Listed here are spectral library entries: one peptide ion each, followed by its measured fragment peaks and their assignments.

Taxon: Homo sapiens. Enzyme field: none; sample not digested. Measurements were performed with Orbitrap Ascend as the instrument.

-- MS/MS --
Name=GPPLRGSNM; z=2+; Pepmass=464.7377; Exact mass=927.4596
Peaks
(110.071 0.019);(120.081 0.040);(127.087 0.171) a2;(129.102 0.075);(130.086 0.026)
(132.102 0.028);(136.076 0.032);(143.118 0.148);(147.113 0.029);(150.058 0.025) y1
(155.082 0.026) b2;(155.118 0.023);(159.113 0.023);(169.134 0.022);(171.114 0.025)
(173.129 0.029);(183.113 0.020);(197.129 0.021);(200.140 0.037);(201.124 0.021)
(243.109 0.053);(244.166 0.058);(284.162 0.026);(328.198 0.029);(343.016 0.038)
(358.210 0.020);(361.026 0.021);(367.139 0.064);(377.203 0.068);(408.639 0.026)
(418.225 0.032);(427.220 0.020) y8-H2O^2;(431.088 0.037);(436.227 0.021) y8^2;(457.277 0.048)
(521.319 0.022) b5;(523.291 0.026);(555.318 0.019);(556.346 0.046);(564.257 0.022) y5
(573.325 0.386);(592.322 0.052);(625.344 0.037) int(PLRGSN);(643.352 0.041);(644.338 0.023)
(657.394 0.061);(672.391 0.020);(677.340 0.078) y6;(686.411 0.036);(696.404 0.036)
(727.364 0.029);(739.352 0.020);(757.369 0.034) y7-NH3;(758.442 0.234);(774.394 1.000) y7
(779.418 0.056) b8;(780.406 0.074);(783.425 0.035);(798.398 0.071);(800.454 0.032)
(829.477 0.024);(840.429 0.024);(899.465 0.146);(1192.648 0.059)
Probability correct: 99%

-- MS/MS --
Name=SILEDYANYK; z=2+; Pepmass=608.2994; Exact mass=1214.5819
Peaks
(120.081 0.067);(128.107 0.035);(132.102 0.067);(133.086 0.030);(136.076 0.243) Y immonium
(143.118 0.034);(147.113 0.027) y1;(157.097 0.134);(169.134 0.037);(173.129 0.820) a2
(182.082 0.045);(183.150 0.034);(184.074 0.034);(185.092 0.072);(201.124 0.163) b2
(215.139 0.079) int(LE-CO);(221.085 0.079);(233.129 0.037);(233.150 0.046);(243.135 0.068) int(LE)
(257.196 0.117);(283.145 0.039);(310.176 0.040) y2;(314.209 0.033) b3;(328.225 0.033)
(330.145 0.031);(348.156 0.173);(400.710 0.034);(424.221 0.062) y3;(426.211 0.049)
(433.244 0.035);(444.226 0.055);(461.240 0.053);(495.258 0.060) y4;(539.296 0.030)
(542.291 0.048);(586.844 0.029);(658.321 0.131) y5;(689.275 0.031);(702.358 0.074)
(753.423 0.163);(754.430 0.332);(773.347 0.349) y6;(800.417 0.035);(802.490 0.035)
(841.514 0.241);(866.507 0.054);(867.508 0.166);(884.380 0.044) y7-H2O;(886.446 0.059)
(887.448 0.222);(902.390 0.504) y7;(927.465 0.028);(940.553 0.030);(984.499 0.286)
(996.531 0.060);(1006.576 0.080);(1015.474 1.000) y8;(1029.572 0.031);(1030.583 0.244)
(1055.571 0.226);(1083.568 0.140);(1127.631 0.120);(1214.669 0.212)
Probability correct: 99%

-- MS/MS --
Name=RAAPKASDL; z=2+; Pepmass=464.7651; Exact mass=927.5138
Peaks
(129.102 0.053);(132.102 0.011) y1;(147.113 0.016);(157.061 0.011);(159.113 0.024)
(203.066 0.017);(226.119 0.019);(226.155 0.032);(244.165 0.021);(247.129 0.026) y2
(254.149 0.013);(271.187 0.014) a3;(299.183 0.051) b3;(327.705 0.012);(328.179 0.027)
(328.681 0.045);(332.698 0.013) b7-H2O^2;(334.161 0.013) y3;(341.219 0.019);(371.239 0.033)
(413.262 0.047);(414.754 0.018);(430.242 0.010);(431.090 0.012);(441.759 0.015)
(455.282 0.014);(456.256 0.016) precursor-NH3^2;(498.309 0.014);(504.296 0.015);(524.331 0.074) b5
(567.374 0.030) a6;(577.354 0.094) b6-H2O;(595.368 0.076) b6;(618.339 0.011);(654.442 0.032)
(655.352 0.035);(656.355 0.113);(682.396 0.065) b7;(684.411 0.013);(741.470 0.050)
(755.419 0.020);(779.412 0.028) b8-H2O;(782.414 0.014);(797.432 0.178) b8;(815.437 0.190)
(821.552 0.014);(827.495 0.012);(828.506 0.064);(910.509 0.077);(915.609 0.012)
(928.521 1.000) precursor
Probability correct: 99%

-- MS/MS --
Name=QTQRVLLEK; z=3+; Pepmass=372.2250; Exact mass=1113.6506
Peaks
(110.071 0.068);(117.018 0.345);(120.081 0.051);(129.055 0.068);(129.102 0.506) y1-H2O
(130.086 0.392) y1-NH3;(133.086 0.076);(140.071 0.108);(147.113 0.276) y1;(159.113 0.042)
(184.108 0.054);(185.092 0.071);(199.181 0.049);(215.139 0.063);(221.080 0.065)
(231.123 0.090);(240.134 0.088);(248.635 0.097) b4-H2O^2;(249.097 0.061);(258.145 0.281) y2-H2O
(268.979 0.073);(276.155 0.139) y2;(285.010 0.228);(323.135 0.086);(337.149 0.047)
(341.146 0.048) b3-NH3;(355.160 0.135);(356.071 1.000);(379.251 0.054) y6^2;(389.239 0.241) y3
(434.768 0.089) y7-NH3^2;(443.280 0.085) y7^2;(480.218 0.091);(497.247 0.715) b4-NH3;(502.322 0.125) y4
(535.273 0.054);(538.949 0.206);(551.293 0.051);(567.335 0.054);(568.322 0.101)
(571.013 0.626);(579.290 0.075);(595.327 0.167) b5-H2O;(596.317 0.235) b5-NH3;(680.422 0.157)
(681.406 0.054);(708.415 0.545) b6-H2O;(709.402 0.177) b6-NH3;(711.454 0.055);(739.449 0.050)
(793.504 0.043);(794.492 0.082);(821.504 0.321) b7-H2O;(822.485 0.124) b7-NH3;(840.495 0.078)
(922.552 0.070);(923.527 0.082);(950.545 0.206) b8-H2O;(951.526 0.097) b8-NH3;(968.551 0.164) b8
(986.599 0.074) y8;(1096.647 0.490);(1097.629 0.067);(1114.593 0.099)
Probability correct: 99%

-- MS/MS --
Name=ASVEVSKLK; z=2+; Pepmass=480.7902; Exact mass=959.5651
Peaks
(110.071 0.033);(113.071 0.036);(129.102 0.334) y1-H2O;(135.034 0.031);(136.076 0.026)
(145.097 0.037);(147.113 0.091) y1;(159.077 0.085) b2;(159.113 0.267) int(SV-CO);(173.129 0.036)
(175.119 0.030);(184.074 0.041);(187.108 0.059) int(SV);(189.087 0.028);(201.124 0.084) int(VE-CO)
(212.104 0.030);(219.134 0.044);(229.118 0.110) int(VE);(234.146 0.034);(240.135 0.215) b3-H2O
(259.165 0.058);(260.197 0.057) y2;(261.156 0.197);(328.187 0.027) int(VEV);(343.216 0.044) y6-H2O^2
(359.193 0.034) a4;(374.241 0.047);(387.188 0.069) b4;(388.294 0.054) y3;(393.682 0.030)
(395.218 0.026);(399.238 0.025);(431.261 0.132);(436.267 0.028) y8-H2O^2;(462.785 0.025)
(463.176 0.031);(464.216 0.144);(475.325 0.259) y4;(539.320 0.040);(543.316 0.031)
(558.336 0.036);(574.394 0.489) y5;(599.354 0.038);(601.366 0.029);(676.309 0.055)
(685.424 0.133) y6-H2O;(689.443 0.030);(703.436 1.000) y6;(725.416 0.032);(727.410 0.176)
(733.288 0.029);(756.394 0.031);(769.396 0.055);(771.530 0.026);(773.412 0.064)
(789.421 0.030);(796.453 0.029) b8-H2O;(802.424 0.038);(802.513 0.816);(832.471 0.027)
(887.233 0.031);(889.533 0.384) y8;(942.563 0.140);(960.572 0.910) precursor
Probability correct: 99%